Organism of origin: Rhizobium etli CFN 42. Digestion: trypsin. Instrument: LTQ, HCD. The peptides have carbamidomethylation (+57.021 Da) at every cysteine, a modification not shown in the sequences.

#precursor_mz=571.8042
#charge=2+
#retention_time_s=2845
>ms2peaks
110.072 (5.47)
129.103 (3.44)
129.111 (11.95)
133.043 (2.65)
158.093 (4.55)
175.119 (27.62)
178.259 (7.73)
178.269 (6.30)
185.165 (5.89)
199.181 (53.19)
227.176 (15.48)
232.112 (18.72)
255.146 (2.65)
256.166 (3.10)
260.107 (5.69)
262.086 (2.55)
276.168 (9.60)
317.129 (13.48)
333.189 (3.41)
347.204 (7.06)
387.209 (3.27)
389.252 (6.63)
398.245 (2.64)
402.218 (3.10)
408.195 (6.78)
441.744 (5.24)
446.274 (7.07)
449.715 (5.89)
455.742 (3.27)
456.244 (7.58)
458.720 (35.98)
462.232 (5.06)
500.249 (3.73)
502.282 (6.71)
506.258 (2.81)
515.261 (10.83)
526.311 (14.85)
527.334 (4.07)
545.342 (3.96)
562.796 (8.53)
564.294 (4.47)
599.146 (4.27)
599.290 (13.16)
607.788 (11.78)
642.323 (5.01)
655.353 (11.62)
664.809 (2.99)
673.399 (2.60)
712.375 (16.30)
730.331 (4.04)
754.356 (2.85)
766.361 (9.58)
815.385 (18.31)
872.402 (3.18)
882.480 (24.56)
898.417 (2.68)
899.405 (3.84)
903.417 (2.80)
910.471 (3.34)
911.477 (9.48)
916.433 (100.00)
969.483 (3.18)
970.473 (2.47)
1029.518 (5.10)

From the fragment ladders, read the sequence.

The precursor at m/z 571.8042 with charge 2+ has a neutral mass of 1141.594 Da.

From a start of water plus a proton (19.018), the y ions read from the C-terminal end:
y1 175.119: +156.101 = R
y2 276.168: +101.049 = T
y3 389.252: +113.084 = L/I
y4 526.311: +137.059 = H
y5 655.353: +129.042 = E
y6 815.385: +160.032 = C(+57.02)
y7 916.433: +101.048 = T
y8 1029.518: +113.085 = L/I
MH+ exceeds the last y ion by 113.08, corresponding to L/I

We read the b series from the N-terminus, starting from a proton (1.007):
b2 227.176: +226.169 = possibly L/I + L/I
b 754.356: +527.180 = residues left unassigned
Step from the last b ion to MH+ less water: 370.23 = residues left unassigned

Answer: the peptide is LITCEHLTR, with calculated mass 1141.591 Da. The steps do not tell L from I, so the letters chosen there are not shown by the ladders.

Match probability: 99%
Labelled peaks: 110.072 (imm H) | 133.043 (imm C(cam)) | 158.093 (y1-NH3) | 175.119 (y1) | 199.181 (a2) | 227.176 (b2) | 255.146 (y4-NH3++) | 262.086 (int(TC)) | 276.168 (y2) | 389.252 (y3) | 408.195 (y6++) | 449.715 (y7-H2O++) | 458.720 (y7++) | 506.258 (y8-H2O++) | 515.261 (y8++) | 526.311 (y4) | 562.796 (precursor-H2O++) | 599.290 (b5-H2O) | 655.353 (y5) | 754.356 (b6) | 815.385 (y6) | 898.417 (y7-H2O) | 899.405 (y7-NH3) | 916.433 (y7) | 1029.518 (y8)